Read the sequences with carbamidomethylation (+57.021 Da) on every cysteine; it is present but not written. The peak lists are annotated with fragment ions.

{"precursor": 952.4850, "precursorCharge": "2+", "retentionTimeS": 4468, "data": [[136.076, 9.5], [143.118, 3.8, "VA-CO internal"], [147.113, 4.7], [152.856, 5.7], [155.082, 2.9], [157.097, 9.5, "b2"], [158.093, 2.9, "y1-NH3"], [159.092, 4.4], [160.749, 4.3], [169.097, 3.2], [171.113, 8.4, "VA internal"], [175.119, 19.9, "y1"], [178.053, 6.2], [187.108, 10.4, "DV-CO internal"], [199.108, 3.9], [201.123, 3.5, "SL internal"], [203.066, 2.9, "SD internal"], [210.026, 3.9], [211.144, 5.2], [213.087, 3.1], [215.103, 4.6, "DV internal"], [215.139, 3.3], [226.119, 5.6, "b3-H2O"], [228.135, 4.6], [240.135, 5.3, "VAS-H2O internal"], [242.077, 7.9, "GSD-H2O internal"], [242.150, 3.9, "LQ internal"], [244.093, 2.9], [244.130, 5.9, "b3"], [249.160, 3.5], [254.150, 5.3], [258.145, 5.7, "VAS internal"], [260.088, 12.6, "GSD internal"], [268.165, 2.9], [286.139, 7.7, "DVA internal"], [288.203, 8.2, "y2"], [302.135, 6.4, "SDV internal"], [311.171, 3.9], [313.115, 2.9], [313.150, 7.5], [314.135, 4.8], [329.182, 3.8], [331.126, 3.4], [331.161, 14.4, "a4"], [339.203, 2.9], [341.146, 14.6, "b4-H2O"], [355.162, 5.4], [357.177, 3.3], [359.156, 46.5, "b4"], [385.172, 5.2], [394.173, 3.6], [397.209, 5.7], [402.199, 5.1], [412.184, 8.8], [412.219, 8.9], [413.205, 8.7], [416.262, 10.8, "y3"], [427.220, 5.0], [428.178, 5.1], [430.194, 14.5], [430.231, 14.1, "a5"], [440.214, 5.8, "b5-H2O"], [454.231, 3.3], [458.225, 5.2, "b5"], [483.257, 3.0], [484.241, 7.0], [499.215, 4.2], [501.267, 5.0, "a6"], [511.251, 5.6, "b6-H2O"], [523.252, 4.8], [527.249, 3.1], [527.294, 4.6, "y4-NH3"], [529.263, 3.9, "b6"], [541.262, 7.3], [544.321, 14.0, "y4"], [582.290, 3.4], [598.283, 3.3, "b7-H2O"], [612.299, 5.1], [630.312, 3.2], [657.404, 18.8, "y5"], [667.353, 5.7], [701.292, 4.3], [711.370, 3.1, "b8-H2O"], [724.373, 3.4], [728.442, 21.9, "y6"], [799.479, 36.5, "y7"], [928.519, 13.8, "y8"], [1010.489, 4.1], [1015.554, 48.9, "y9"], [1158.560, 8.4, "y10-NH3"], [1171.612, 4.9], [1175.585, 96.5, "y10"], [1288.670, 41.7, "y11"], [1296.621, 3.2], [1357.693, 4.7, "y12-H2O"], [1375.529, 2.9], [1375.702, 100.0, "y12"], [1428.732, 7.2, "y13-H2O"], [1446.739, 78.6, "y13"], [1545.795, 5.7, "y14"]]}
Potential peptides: {"VGSDVASLCSEAALQQIR": "99%"}
Modifications: only the fixed ones
Elemental formula: C78H134N24O29S
Calculated mass: 1902.9469 Da
Matched intensity: 75%
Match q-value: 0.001
Termini: one end was not made by the enzyme

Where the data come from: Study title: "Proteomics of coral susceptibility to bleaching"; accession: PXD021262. The sample: organism: Montipora capitata; material: coral tissue and skeletal matrix. Protease used: trypsin. Instrument used: Q Exactive. Fragmentation used: HCD.